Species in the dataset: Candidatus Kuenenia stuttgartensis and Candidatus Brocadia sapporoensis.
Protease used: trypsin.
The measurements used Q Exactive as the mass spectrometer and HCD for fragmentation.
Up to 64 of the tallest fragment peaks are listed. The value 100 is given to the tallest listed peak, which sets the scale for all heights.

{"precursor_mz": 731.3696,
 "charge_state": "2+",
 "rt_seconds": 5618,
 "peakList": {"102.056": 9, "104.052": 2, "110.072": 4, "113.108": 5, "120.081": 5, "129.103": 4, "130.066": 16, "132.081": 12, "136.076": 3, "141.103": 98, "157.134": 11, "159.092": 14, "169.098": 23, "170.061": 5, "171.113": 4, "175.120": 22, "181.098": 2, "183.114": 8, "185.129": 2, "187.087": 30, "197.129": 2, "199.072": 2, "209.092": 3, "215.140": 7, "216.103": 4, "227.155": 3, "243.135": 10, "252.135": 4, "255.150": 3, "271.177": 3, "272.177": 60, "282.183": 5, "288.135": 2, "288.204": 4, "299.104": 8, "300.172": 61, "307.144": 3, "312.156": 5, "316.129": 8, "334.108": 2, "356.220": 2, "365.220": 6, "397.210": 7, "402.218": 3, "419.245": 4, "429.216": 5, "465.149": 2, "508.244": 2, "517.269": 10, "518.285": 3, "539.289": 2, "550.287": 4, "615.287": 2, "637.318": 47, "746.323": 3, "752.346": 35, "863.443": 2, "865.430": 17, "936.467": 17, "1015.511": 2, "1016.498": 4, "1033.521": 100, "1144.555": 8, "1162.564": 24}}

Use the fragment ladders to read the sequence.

Neutral mass 1460.725 Da (precursor m/z 731.3696, 2+).

With water plus a proton (19.018) as the starting point, the y ladder from the C-terminus reads:
y1 175.120: +156.102 = R
y2 288.204: +113.084 = L/I
y3 419.245: +131.041 = M
y4 550.287: +131.042 = M
y5 637.318: +87.031 = S
y6 752.346: +115.028 = D
y7 865.430: +113.084 = L/I
y8 936.467: +71.037 = A
y9 1033.521: +97.054 = P
y10 1162.564: +129.043 = E
The last y ion falls 299.17 short of MH+, which corresponds to a gap, perhaps L/I + W

b ladder (N-terminus first), start = proton (1.007):
b2 300.172: +299.165 = a gap, perhaps L/I + W
b3 429.216: +129.044 = E

Reading, N- to C-terminus: [gap 299.165]EPALDSMMLR (unresolved stretches are given as masses). Leu and Ile weigh the same, so both are written L.

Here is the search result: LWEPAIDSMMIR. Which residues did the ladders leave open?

LW weighs 299.163, for the gap of 299.165.
Its calculated mass is 1460.716 Da, and the precursor gives 1460.725.

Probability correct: 99%
Fragment annotation:
102.056 imm E
104.052 imm M
141.103 PA-28 internal
157.134 AI-28 internal
159.092 imm W
169.098 PA internal
175.120 y1
185.129 AI internal
271.177 y2-17
272.177 a2
282.183 PAI internal
288.135 WE-28 internal
288.204 y2
300.172 b2
316.129 WE internal
334.108 DSM internal
397.210 PAID internal
402.218 y3-17
419.245 y3
429.216 b3
465.149 DSMM internal
517.269 y9^2
550.287 y4
615.287 PAIDSM internal
637.318 y5
752.346 y6
865.430 y7
936.467 y8
1015.511 y9-18
1016.498 y9-17
1033.521 y9
1144.555 y10-18
1162.564 y10